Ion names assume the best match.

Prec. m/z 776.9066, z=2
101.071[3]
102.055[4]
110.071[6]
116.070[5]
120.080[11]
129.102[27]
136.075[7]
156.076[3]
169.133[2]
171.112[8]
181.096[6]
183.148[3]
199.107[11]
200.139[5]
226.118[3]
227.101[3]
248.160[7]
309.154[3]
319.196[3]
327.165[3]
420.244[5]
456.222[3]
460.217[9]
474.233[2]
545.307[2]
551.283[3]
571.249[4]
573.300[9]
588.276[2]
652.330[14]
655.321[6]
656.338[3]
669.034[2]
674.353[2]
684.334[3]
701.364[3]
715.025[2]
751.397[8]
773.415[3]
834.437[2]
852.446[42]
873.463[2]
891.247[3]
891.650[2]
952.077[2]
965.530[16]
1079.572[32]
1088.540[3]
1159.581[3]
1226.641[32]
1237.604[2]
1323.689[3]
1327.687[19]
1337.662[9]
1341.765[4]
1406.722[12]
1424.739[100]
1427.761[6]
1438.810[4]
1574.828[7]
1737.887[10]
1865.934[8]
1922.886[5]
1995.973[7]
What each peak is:
248.160 y2 +KT
319.196 y3 +A
420.244 y4 +T
551.283 y5 +M
652.330 y6 +T
751.397 y7 +V
852.446 y8 +T
965.530 y9 +I
1079.572 y10 +N
1226.641 y11 +F
1327.687 y12 +T
1424.739 y13 +P
226.118 b3 +GAP
327.165 b4 +T
474.233 b5 +F
588.276 b6 +N
701.364 b7 +I
102.055 y1-H2O
834.437 y8-H2O
1406.722 y13-H2O
309.154 b4-H2O
456.222 b5-H2O
571.249 b6-NH3
684.334 b7-NH3
101.071 a2
171.112 internal PT-CO
181.096 internal PT-H2O
199.107 internal PT
200.139 internal AK
460.217 internal PTFN
573.300 internal PTFNI
674.353 internal PTFNIT
120.080 immonium F
Sequences that fit:
1. GAPTFNITVTMTAKT: firm
Modifications: none | Calculated monoisotopic mass: 1551.7967 Da | Precursor mass error: +1.3 ppm | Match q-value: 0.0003 | Precursor neutral mass: 1551.799 Da

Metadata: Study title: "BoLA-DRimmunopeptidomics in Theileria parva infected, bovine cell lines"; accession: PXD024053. The analysed material came from Bos taurus. A protease was not used on the sample before the peptides were measured.